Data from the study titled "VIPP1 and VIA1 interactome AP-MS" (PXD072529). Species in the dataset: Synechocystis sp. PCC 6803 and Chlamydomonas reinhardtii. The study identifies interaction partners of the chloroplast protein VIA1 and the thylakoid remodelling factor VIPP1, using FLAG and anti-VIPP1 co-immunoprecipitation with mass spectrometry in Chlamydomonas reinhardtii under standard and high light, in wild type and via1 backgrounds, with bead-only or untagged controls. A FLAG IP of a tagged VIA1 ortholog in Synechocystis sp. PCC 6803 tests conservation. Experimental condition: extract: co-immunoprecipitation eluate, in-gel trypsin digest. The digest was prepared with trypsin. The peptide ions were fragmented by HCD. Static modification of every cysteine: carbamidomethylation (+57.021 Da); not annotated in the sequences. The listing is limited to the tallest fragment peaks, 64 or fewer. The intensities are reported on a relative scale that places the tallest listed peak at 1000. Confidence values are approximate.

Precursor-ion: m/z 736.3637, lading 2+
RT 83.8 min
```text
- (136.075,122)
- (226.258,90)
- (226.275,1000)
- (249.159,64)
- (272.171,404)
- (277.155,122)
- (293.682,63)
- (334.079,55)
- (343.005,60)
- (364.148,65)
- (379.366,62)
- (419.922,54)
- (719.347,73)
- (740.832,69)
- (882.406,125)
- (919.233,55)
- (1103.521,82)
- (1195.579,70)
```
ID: LYAEIYGAGFDPR (prob. 90%)
Chemical formula: C69H98N16O20; Error: -1.0 ppm; Bonds covered: 4 of 12; Taxon: Chlamydomonas reinhardtii; Neutral mass: 1470.713 Da
Marked peaks: 136.075 imm Y, 249.159 a2, 272.171 y2, 277.155 b2, 364.148 YAE internal, 719.347 y7, 882.406 y8, 1195.579 y11